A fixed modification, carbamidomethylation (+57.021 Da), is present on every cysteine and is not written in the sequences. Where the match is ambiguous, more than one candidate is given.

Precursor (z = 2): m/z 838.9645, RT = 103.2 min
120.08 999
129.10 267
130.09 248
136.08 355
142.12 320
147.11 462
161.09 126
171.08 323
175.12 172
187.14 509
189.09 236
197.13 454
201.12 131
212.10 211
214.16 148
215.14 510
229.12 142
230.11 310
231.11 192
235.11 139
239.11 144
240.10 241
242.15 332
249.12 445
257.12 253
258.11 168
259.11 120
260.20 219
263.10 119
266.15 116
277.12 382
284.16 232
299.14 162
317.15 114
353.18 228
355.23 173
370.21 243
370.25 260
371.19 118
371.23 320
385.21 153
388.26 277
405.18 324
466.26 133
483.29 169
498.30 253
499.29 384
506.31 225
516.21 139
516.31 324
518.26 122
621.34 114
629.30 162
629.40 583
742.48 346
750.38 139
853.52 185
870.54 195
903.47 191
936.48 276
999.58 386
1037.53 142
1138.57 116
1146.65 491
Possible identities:
1. ITSTQFEQLLQQIK: 99%
Mods: none | Molecular formula: C75H125N19O24 | Calculated monoisotopic mass: 1675.9145 Da | Precursor mass error: -0.0 ppm | Explained intensity: 79% | Specificity: one end was not made by the enzyme | Order not fixed by the main ion series: I1-T2, S3-Q5
Annotated peaks:
120.08 999 imm F
129.10 267 y(1)-H2O
130.09 248 y(1)-NH3
136.08 355 ?
142.12 320 ?
147.11 462 y(1)
161.09 126 internal TS-CO
171.08 323 internal TS-H2O
175.12 172 ?
187.14 509 a(2)
189.09 236 internal TS
197.13 454 b(2)-H2O
201.12 131 ?
212.10 211 internal TQ-H2O
214.16 148 internal QL-CO
215.14 510 b(2)
229.12 142 ?
230.11 310 internal TQ
231.11 192 ?
235.11 139 ?
239.11 144 ?
240.10 241 internal EQ-H2O
242.15 332 internal QL
249.12 445 internal FE-CO
257.12 253 internal QQ
258.11 168 internal EQ
259.11 120 internal FE-H2O
260.20 219 y(2)
263.10 119 ?
266.15 116 ?
277.12 382 internal FE
284.16 232 b(3)-H2O
299.14 162 internal STQ-H2O
317.15 114 internal STQ
353.18 228 internal EQL-H2O
355.23 173 internal QLL
370.21 243 internal LQQ
370.25 260 y(3)-H2O
371.19 118 internal EQL
371.23 320 y(3)-NH3
385.21 153 b(4)-H2O
388.26 277 y(3)
405.18 324 internal QFE
466.26 133 ?
483.29 169 internal QLLQ
498.30 253 y(4)-H2O
499.29 384 y(4)-NH3
506.31 225 ?
516.21 139 ?
516.31 324 y(4)
518.26 122 internal FEQL
621.34 114 ?
629.30 162 ?
629.40 583 y(5)
742.48 346 y(6)
750.38 139 ?
853.52 185 y(7)-NH3
870.54 195 y(7)
903.47 191 ?
936.48 276 ?
999.58 386 y(8)
1037.53 142 ?
1138.57 116 ?
1146.65 491 y(9)

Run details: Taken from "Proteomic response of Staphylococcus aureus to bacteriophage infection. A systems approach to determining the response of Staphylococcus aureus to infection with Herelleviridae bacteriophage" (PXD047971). This sample is of Staphylococcus aureus origin. Cells were lysed with lysostaphin and deoxycholate, reduced with TCEP, alkylated with chloroacetamide, precipitated with chloroform-methanol, digested with trypsin and desalted on C18. Analysis was by nanoLC reversed-phase C18 on a Q Exactive HF-X with nano-ESI. The protease used was trypsin.